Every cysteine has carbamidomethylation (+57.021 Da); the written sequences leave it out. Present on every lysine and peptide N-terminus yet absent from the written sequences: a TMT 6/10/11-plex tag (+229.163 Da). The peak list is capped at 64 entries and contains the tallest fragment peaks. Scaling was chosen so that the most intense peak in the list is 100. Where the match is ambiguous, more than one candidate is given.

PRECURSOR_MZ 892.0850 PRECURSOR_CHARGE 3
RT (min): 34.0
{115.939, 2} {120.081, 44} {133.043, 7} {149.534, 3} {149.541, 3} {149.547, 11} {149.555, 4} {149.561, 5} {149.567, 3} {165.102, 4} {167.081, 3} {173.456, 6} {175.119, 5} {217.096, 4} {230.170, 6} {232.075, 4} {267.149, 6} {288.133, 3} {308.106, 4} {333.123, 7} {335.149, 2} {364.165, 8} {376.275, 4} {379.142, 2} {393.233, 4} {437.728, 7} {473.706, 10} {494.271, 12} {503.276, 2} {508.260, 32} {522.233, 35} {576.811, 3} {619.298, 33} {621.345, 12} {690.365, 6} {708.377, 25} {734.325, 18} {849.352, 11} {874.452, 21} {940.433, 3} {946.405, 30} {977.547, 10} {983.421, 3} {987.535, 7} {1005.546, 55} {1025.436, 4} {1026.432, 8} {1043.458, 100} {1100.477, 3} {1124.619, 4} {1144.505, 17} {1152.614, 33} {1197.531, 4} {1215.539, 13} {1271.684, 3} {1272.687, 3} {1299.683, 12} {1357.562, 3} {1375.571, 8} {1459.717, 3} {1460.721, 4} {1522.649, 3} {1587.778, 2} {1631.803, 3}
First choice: YN[Deamidated]LSPSIFFCATPPDDGNLCR (0.99)
Molecular formula: C115[13C]4H177N28[15N]O37S2
Order not shown by the fragments: P5-I7, G17-L19
Explained peaks: 120.081 = F immonium | 133.043 = C(cam) immonium | 175.119 = y1+ | 230.170 = whole tag | 232.075 = int(CA) | 308.106 = int(FC) | 333.123 = int(CAT) | 335.149 = y2+ | 379.142 = int(FCA) | 393.233 = b1+ | 473.706 = y8++ | 508.260 = b2+ | 522.233 = y9++ | 619.298 = y5+ | 621.345 = b3+ | 690.365 = b4-H2O+ | 708.377 = b4+ | 734.325 = y6+ | 849.352 = y7+ | 874.452 = b6-H2O+ | 946.405 = y8+ | 977.547 = a7+ | 987.535 = b7-H2O+ | 1005.546 = b7+ | 1026.432 = y9-NH3+ | 1043.458 = y9+ | 1124.619 = a8+ | 1144.505 = y10+ | 1152.614 = b8+ | 1197.531 = y11-H2O+ | 1215.539 = y11+ | 1271.684 = a9+ | 1272.687 = a9+ M+1 | 1299.683 = b9+ | 1357.562 = y12-H2O+ | 1375.571 = y12+ | 1459.717 = b10+ | 1460.721 = b10+ M+1 | 1522.649 = y13+ | 1631.803 = b12+

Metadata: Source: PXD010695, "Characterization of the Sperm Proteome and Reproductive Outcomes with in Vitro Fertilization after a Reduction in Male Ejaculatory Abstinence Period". Sample source (organism): Homo sapiens. The sample: material: sperm from semen; clinical group: normal. Protease: trypsin. Instrument used: Orbitrap Fusion. Fragmentation used: HCD.